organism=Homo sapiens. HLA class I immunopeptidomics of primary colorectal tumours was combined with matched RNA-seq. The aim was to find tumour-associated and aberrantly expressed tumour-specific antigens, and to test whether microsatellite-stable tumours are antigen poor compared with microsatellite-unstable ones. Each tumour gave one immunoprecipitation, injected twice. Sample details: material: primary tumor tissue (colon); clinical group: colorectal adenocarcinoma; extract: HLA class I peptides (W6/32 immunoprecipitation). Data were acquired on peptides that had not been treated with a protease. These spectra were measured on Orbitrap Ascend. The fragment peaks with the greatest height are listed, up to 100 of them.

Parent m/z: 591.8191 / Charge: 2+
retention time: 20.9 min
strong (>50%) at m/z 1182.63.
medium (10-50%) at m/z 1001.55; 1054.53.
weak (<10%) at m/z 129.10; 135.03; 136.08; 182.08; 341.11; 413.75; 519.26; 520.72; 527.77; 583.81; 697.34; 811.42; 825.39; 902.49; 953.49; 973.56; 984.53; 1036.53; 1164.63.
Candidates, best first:
1. KTKQREMVY	99%
Molecular formula: C51H87N15O15S
Precursor error: +0.8 ppm
Matched intensity: 88%
Taxon: Homo sapiens
Precursor neutral mass: 1181.624 Da
Stretches of unproven order: R5-M7
Marked peaks: immonium Y 136.08, y1 182.08, y8-NH3 2+ 519.26, y8 2+ 527.77, y5 697.34, y6 825.39, b7 902.49, y7 953.49, a8 973.56, b8-NH3 984.53, b8 1001.55, y8-H2O 1036.53, y8 1054.53, precursor 1182.63